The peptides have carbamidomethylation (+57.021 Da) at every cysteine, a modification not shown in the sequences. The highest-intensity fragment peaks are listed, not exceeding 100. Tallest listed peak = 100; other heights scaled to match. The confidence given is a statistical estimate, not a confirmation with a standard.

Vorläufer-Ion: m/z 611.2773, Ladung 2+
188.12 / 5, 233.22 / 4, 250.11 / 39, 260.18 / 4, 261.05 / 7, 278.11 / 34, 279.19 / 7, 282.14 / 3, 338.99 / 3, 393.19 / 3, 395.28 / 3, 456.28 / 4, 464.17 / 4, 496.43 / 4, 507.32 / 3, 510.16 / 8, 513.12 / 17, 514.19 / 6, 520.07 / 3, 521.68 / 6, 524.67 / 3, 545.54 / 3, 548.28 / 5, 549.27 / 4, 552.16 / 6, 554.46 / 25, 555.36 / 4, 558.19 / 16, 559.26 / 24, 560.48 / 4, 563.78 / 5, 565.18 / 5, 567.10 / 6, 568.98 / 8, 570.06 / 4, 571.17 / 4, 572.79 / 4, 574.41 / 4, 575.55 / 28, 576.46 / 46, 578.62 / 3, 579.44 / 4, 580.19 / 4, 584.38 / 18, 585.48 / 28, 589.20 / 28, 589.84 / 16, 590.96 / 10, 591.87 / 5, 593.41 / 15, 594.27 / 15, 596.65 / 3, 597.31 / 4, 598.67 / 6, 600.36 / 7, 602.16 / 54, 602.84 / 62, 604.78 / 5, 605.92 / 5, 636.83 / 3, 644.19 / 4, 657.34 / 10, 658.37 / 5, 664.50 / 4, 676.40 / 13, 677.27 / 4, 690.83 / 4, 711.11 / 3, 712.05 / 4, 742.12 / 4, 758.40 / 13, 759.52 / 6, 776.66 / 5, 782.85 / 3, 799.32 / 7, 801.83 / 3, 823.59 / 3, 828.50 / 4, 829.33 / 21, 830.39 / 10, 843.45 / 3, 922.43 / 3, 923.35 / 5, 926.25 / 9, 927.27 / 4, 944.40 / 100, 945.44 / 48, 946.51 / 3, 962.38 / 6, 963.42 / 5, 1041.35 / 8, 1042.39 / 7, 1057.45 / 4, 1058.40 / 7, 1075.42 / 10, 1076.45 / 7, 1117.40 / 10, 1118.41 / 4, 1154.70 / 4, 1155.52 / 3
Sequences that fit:
* NYDATM(ox)SYLK (confidence 99%)
Molecular formula: C53H80N12O19S
Theoretical neutral mass: 1220.5383 Da
Precursor mass error: +1.4 ppm
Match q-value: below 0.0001
Measured neutral mass: 1220.540 Da
What each peak is: 657.34 is y5 | 758.40 is y6 | 829.33 is y7 | 944.40 is y8 | 554.46 is y9^2 | 278.11 is b2 | 393.19 is b3 | 464.17 is b4 | 565.18 is b5 | 799.32 is b7 | 962.38 is b8 | 1075.42 is b9 | 261.05 is b2-NH3 | 1057.45 is b9-H2O | 1058.40 is b9-NH3 | 250.11 is a2 | 602.16 is precursor-H2O^2 | 658.37 is y5 isotope | 759.52 is y6 isotope | 830.39 is y7 isotope | 945.44 is y8 isotope | 1076.45 is b9 isotope

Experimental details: The sample derives from Eubacterium limosum. Sample conditions: strain: ATCC 8486; genome: CP019962.1; material: cells; treatment: gamma-butyrobetaine as growth substrate; dose: 50 mM; medium: defined anaerobic low salt medium. The proteins had been digested by trypsin. The experiment used Orbitrap Fusion as its mass spectrometer. Fragment m/z values are accurate only to about 0.5.